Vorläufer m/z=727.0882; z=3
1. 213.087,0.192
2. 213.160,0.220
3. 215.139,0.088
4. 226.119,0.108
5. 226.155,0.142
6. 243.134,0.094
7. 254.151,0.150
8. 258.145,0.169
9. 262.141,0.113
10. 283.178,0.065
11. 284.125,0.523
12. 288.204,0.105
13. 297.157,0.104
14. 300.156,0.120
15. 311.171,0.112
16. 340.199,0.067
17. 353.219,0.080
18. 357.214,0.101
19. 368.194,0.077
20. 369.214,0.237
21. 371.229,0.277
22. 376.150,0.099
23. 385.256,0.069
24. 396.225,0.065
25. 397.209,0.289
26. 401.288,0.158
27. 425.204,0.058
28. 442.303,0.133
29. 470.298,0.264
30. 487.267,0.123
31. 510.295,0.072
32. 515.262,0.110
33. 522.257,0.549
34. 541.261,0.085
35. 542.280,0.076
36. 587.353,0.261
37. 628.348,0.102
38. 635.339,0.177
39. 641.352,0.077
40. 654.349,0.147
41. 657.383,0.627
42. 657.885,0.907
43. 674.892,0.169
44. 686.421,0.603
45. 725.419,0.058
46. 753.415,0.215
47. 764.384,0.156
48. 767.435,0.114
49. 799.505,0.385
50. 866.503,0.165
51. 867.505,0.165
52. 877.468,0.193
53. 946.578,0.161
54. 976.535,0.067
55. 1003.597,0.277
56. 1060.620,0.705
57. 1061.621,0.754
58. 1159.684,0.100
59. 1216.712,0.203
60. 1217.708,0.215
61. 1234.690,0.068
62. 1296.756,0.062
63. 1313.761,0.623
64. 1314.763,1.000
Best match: IVTGVPDAIPGVGGFIVE(cam)LLR
P(correct): 0.90
Modifications: carbamidomethylation on E18
Error: +0.7 ppm
Matched intensity: 73%
Cleavages seen: 15 of 20
Species: Chlamydomonas reinhardtii
Assignments:
m/z 1314.763: y12+ 13C
m/z 657.885: y12++ 13C
m/z 1061.621: y9+ 13C
m/z 1060.620: y9+
m/z 657.383: y12++
m/z 1313.761: y12+
m/z 686.421: y5+
m/z 284.125: int(PDA)
m/z 799.505: y6+
m/z 397.209: int(PDAI)
m/z 371.229: b4+
m/z 1003.597: y8+
m/z 470.298: b5+
m/z 587.353: y4+
m/z 213.160: b2+
m/z 753.415: b8+
m/z 1217.708: y11+ 13C
m/z 1216.712: y11+
m/z 258.145: int(VTG)
m/z 866.503: b9+
m/z 867.505: b9+ 13C
m/z 946.578: y7+
m/z 401.288: y3+
m/z 254.151: int(GVP)
m/z 442.303: a5+
m/z 300.156: int(DAI)
m/z 311.171: int(PGVG)
m/z 515.262: int(PGVGGF)
m/z 288.204: y2+
m/z 357.214: int(VTGV)
m/z 1159.684: y10+
m/z 353.219: b4-H2O+
m/z 368.194: int(PGVGG)
m/z 725.419: a8+

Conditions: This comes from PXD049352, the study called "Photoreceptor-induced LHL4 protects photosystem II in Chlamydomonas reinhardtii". The biological source of the sample is Chlamydomonas reinhardtii. Cleavage enzyme: trypsin. MS instrument: Orbitrap Exploris 480.